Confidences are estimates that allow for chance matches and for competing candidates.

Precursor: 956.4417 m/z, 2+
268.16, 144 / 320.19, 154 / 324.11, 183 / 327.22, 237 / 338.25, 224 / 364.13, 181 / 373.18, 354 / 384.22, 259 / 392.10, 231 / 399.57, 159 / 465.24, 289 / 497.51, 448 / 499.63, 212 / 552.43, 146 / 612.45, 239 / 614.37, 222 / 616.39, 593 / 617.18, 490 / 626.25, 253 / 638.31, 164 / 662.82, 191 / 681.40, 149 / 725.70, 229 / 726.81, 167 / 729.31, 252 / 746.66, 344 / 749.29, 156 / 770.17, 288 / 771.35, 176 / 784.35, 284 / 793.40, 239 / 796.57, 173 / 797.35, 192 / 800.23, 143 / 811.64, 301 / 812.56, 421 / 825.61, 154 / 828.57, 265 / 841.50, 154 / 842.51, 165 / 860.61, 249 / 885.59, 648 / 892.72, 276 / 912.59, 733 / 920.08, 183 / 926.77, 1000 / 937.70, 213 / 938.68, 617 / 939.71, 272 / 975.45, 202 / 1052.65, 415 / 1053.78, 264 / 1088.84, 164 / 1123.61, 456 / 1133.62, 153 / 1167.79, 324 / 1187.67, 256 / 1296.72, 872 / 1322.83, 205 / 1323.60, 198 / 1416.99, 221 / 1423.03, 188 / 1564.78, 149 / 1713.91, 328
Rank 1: KRPDEVPDDDEPAGPM[Oxidation]K
Probability: 99%
Modifications: oxidation on M16; Molecular formula: C79H126N22O31S; Monoisotopic mass: 1910.8680 Da; Matched intensity: 23%; Bond coverage: 7 of 16; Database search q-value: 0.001; Protein match: Neuroplastin (Nptn, P97300); Protein's organism: Mus musculus
Ion assignments: y6 (616.39), y8 (860.61), y9 (975.45), y11 (1187.67), y16²⁺ (892.72), b4 (497.51), b8 (937.70), b9 (1052.65), b10 (1167.79), b11 (1296.72), y8-H2O (842.51), b9 M+1 (1053.78)

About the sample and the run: Material from Mus musculus was analysed. Sperm lysed in RIPA with DTT; SDS-PAGE, lanes cut into 12 fractions, in-gel tryptic digestion; nanoAcquity LC on HSS-T3 C18 column coupled to LTQ Orbitrap Elite; label-free quantification. Protease used: trypsin. Setup: LTQ Orbitrap Elite, CID. Expect fragment mass errors of up to 0.5 m/z.